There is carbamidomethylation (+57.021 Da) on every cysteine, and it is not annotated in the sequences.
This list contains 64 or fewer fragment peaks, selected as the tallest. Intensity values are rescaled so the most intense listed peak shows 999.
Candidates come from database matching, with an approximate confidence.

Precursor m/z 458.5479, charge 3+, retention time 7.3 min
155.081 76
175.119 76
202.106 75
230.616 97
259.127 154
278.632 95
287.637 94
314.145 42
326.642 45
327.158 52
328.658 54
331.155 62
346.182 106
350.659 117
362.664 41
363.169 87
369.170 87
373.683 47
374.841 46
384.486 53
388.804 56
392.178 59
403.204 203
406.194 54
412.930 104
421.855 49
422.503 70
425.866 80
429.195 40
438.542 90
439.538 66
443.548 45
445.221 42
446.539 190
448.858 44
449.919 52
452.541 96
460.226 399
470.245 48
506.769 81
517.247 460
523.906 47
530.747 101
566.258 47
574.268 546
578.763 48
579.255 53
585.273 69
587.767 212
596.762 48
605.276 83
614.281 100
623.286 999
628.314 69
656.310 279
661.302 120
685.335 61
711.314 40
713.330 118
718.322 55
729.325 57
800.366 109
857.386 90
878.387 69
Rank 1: GAANRGEGSGGGGGNR
Conf.: 99%
Lower-ranked matches: nothing close
Modified residues: none
Molecular formula: C50H84N24O22
Monoisotopic mass: 1372.6192 Da
Share of listed intensity explained: 72%
Backbone bonds with an ion: 13 of 15
Organism: Toxoplasma gondii
Neutral mass: 1372.622 Da
Residues the ladder does not order: G6-E7, G14-N15
Identified fragments:
175.12 → y1
202.11 → y4 2+
230.62 → y5 2+
259.13 → y6 2+
287.64 → y7 2+
314.15 → b4
328.66 → b7 2+
331.16 → y8 2+
346.18 → y3
350.66 → y9-H2O 2+
392.18 → y13 3+
403.20 → y4
429.20 → b10 2+
439.54 → y15 3+
452.54 → parent-H2O 3+
460.23 → y5
470.25 → b5
517.25 → y6
530.75 → y12 2+
574.27 → y7
578.76 → y13-H2O 2+
579.26 → y13-NH3 2+
587.77 → y13 2+
614.28 → y14-H2O 2+
623.29 → y14 2+
628.31 → a7
656.31 → b7
661.30 → y8
685.34 → a8
713.33 → b8
718.32 → y9
800.37 → b9
857.39 → b10

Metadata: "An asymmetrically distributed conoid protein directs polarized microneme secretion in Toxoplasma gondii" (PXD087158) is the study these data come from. The sample under study is from Toxoplasma gondii ME49. Experimental condition: extract: streptavidin enrichment of biotinylated proteins, in-gel tryptic digest. The digesting enzyme was trypsin.